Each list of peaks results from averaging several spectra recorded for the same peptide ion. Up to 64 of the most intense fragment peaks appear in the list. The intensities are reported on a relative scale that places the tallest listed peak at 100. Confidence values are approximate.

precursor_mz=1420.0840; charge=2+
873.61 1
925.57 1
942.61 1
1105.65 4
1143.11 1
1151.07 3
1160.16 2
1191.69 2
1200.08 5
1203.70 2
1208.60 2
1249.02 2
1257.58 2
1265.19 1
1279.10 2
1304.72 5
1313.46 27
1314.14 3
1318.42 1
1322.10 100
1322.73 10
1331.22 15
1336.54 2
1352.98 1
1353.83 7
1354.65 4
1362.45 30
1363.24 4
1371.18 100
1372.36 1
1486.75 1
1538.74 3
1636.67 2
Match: NLDNYTYNEKVS[Phospho]DYS[Phospho]NEKNNVR
P(correct): 60%
Competing matches: NLDNYTYNEKVS[Phospho]DY[Phospho]SNEKNNVR - 25%; NLDNYT[Phospho]YNEKVSDYS[Phospho]NEKNNVR - 10%
Assigned peaks, taking the likeliest candidate: 942.61 y8-H3PO4; 1105.65 y9-H3PO4; 1200.08 y19-H3PO4++; 1257.58 y20-H3PO4++; 1314.14 y21-H3PO4++; 1371.18 precursor-H3PO4++; 1486.75 y12-H3PO4; 1538.74 b13-H3PO4; 1636.67 b13

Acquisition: The sample is from Plasmodium falciparum. Peptides were fragmented with CID. Fragments were measured at unit resolution, so match them within 0.5 m/z.